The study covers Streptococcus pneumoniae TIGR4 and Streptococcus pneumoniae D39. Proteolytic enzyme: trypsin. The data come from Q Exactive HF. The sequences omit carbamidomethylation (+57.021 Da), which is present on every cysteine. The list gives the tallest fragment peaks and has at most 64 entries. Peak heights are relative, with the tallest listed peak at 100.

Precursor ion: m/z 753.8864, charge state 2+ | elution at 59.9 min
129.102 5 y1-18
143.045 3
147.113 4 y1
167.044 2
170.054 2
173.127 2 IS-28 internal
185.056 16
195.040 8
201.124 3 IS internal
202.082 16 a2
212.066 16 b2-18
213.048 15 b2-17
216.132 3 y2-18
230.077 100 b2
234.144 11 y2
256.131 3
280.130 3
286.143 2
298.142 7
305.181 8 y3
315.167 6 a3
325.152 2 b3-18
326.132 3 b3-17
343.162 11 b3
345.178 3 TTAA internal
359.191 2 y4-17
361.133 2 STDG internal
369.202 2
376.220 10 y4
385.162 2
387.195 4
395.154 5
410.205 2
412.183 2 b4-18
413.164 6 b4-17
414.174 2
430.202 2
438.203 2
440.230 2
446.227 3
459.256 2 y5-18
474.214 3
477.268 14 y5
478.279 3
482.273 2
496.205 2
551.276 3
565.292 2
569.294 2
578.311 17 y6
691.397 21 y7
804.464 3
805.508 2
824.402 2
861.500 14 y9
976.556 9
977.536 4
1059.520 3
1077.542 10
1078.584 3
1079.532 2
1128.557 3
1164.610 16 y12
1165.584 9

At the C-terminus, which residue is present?
K, lysine.

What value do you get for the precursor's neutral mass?
1505.758 Da [(m/z − 1.00728) × 2].

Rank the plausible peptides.
DNISTDGILTTAASK 99%

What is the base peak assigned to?
The signal at m/z 230.077 corresponds to b2, namely the first 2 residues (DN), charge 1+.

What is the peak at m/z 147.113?
The identity of the m/z 147.113 peak is y1: the last residue (K), charge 1+.

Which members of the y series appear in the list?
y1, y2, y3, y4, y5, y6, y7, y9 and y12.

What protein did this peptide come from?
Glutamyl-tRNA(Gln) amidotransferase subunit A (gatA, Q04M41, Streptococcus pneumoniae), residues 78 to 92.